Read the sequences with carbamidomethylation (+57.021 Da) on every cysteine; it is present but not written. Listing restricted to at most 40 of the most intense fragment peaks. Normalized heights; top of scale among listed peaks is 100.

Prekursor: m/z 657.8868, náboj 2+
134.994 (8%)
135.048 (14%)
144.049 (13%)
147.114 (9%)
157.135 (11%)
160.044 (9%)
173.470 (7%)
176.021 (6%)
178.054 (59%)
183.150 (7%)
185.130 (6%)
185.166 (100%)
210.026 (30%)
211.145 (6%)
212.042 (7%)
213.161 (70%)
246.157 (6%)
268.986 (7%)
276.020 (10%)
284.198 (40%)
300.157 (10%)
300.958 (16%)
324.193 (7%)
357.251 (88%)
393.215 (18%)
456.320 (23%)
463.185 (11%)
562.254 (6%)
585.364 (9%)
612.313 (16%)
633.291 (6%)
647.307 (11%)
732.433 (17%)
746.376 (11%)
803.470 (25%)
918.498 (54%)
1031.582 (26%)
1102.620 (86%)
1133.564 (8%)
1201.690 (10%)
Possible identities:
1. IVALDAFEVPIK: 99%
Modifications: none; Monoisotopic mass: 1313.7595 Da; Intensity explained: 69%; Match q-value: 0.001; Taxon: Kuenenia stuttgartiensis; Cleavage: one end was not made by the enzyme; Order taken from the database: P10-I11
Peak assignments: a2+ at 185.166, y3+ at 357.251, y10+ at 1102.620, b2+ at 213.161, y8+ at 918.498, b3+ at 284.198, y9+ at 1031.582, y7+ at 803.470, y4+ at 456.320, y6+ at 732.433, int(AL-CO) at 157.135, int(DAFE) at 463.185, int(ALD) at 300.157, y11+ at 1201.690, y5+ at 585.364, y1+ at 147.114, int(PI-CO) at 183.150, int(PI) at 211.145, int(AL) at 185.130

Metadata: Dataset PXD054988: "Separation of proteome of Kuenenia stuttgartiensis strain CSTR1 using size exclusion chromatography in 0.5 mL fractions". Sample origin: Candidatus Kuenenia stuttgartensis. The sample: run type: fraction series; strain: CSTR1; material: cell extract; extract: size exclusion fraction F4 (0.5 mL); fraction: F4. The peptides come from proteins digested with trypsin. Spectra were recorded on Orbitrap Fusion using HCD fragmentation.